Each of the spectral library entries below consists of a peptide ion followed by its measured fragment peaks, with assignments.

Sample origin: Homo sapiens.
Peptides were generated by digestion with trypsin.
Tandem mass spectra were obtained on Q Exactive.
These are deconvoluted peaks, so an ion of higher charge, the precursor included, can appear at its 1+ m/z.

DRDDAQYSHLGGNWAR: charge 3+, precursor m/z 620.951
183.113	2	?
187.145	3	?
197.104	5	int(SH-CO)
200.140	6	?
201.124	5	?
211.108	4	?
214.119	6	?
215.139	4	?
223.155	5	int(HL-CO)
225.099	6	int(SH)
228.135	17	int(LGG)
229.094	4	int(GGN)
249.160	31	?
251.150	6	int(HL)
255.109	5	b_2-NH3+
272.173	8	?
274.120	7	?
274.188	7	?
277.156	10	?
294.182	9	?
302.115	2	?
327.203	6	?
387.163	9	b_3+
404.228	8	?
430.144	3	?
485.167	3	b_4-NH3+
502.190	22	b_4+
517.313	7	?
537.293	3	?
573.228	16	b_5+
578.287	4	?
588.350	11	?
590.251	11	?
603.299	8	y_5+
643.298	6	y_6-NH3+
660.322	100	y_6+
673.284	6	?
675.380	19	?
684.361	6	?
701.286	49	b_6+
715.342	4	?
773.406	77	y_7+
812.415	5	?
832.423	7	?
835.413	23	?
836.356	27	a_7+
843.408	4	?
864.349	19	b_7+
910.464	17	y_8+
923.385	23	a_8+
929.471	20	?
933.369	26	b_8-H2O+
941.455	5	?
946.444	6	?
951.384	40	b_8+
964.454	53	?
997.498	12	y_9+
1006.477	7	?
1016.503	8	?
1060.442	9	a_9+
1077.535	6	?
1088.443	12	b_9+
1239.747	8	?
1244.581	3	?
Reliability: near certain, 99%

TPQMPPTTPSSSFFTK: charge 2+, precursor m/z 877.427
181.097	3	b_2-H2O+
184.109	3	?
185.093	2	int(PS)
197.129	2	?
198.124	3	int(PQ-CO)
199.108	5	b_2+
213.087	1	?
219.113	2	?
226.119	18	int(PQ)
248.161	5	y_2+
254.115	1	?
260.106	2	int(QM)
265.130	4	?
278.151	2	int(PPT-H2O)
282.142	4	?
292.130	3	?
296.161	2	int(PPT)
309.156	9	b_3-H2O+
327.167	21	b_3+
337.151	1	?
338.182	2	?
341.146	2	?
353.182	2	?
357.160	5	int(PQM)
379.199	3	?
382.209	2	?
395.229	5	y_3+
397.208	6	int(PPTT)
430.212	5	a_4+
440.196	3	b_4-H2O+
458.208	8	b_4+
478.232	2	?
542.297	3	y_4+
600.302	2	y_11++
629.329	3	y_5+
653.296	3	int(PSSSFF)
668.326	1	?
716.363	3	y_6+
736.337	2	b_7-NH3+
737.344	2	?
754.339	1	?
755.351	2	?
882.428	2	?
884.415	1	?
900.449	34	y_8+
902.433	8	?
983.489	1	y_9-H2O+
997.544	3	?
1001.487	8	y_9+
1021.496	2	?
1049.495	5	?
1084.555	2	?
1102.541	6	y_10+
1106.524	1	?
1150.549	2	?
1168.558	6	?
1181.584	1	y_11-H2O+
1199.600	18	y_11+
1201.594	2	?
1252.618	2	?
1278.638	8	y_12-H2O+
1296.648	100	y_12+
1381.750	2	?
1427.693	3	y_13+
Reliability: near certain, 99%